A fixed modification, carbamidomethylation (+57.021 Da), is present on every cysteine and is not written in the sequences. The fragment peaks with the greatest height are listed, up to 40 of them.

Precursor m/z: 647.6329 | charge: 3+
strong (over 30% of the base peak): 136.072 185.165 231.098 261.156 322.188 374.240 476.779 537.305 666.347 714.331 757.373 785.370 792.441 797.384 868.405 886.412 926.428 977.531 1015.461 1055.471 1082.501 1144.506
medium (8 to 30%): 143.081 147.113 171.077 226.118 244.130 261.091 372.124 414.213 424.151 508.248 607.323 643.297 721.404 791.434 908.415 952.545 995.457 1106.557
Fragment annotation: 147.113 y(1) +K; 261.156 y(2) +N; 374.240 y(3) +L; 537.305 y(4) +Y; 666.347 y(5) +E; 797.384 y(6) +M; 926.428 y(7) +E; 1055.471 y(8) +E; 143.081 b(2) +AA; 414.213 b(4) +DR; 714.331 b(6) +WN; 785.370 b(7) +A; 886.412 b(8) +T; 1015.461 b(9) +E; 1144.506 b(10) +E; 244.130 y(2)-17; 908.415 y(7)-18; 868.405 b(8)-18; 757.373 a(7); 231.098 TE internal; 261.091 EM internal; 424.151 MEY internal
Potential peptides:
* AADRWNATEEMEYLNK | firm
Formula: C83H125N23O29S
Calculated monoisotopic mass: 1939.8734 Da
Mass error: +1.8 ppm
Bonds covered: 12 of 15
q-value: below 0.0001
Protein match: 3-phytase (SMACR_08881, A0A8S9A3P7)
Location: 236-251
Species: Sordaria macrospora

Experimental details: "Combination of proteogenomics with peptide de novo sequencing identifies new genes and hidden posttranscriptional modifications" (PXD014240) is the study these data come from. The sample was obtained from Sordaria macrospora. Recorded for this sample: strain: R19027 (wild type); genotype: wild type; genome: PRJNA391581; material: mycelium; time: 7 days; medium: BMM liquid medium; method: trypsin digestion, pH 8. Proteins were cut into peptides with trypsin.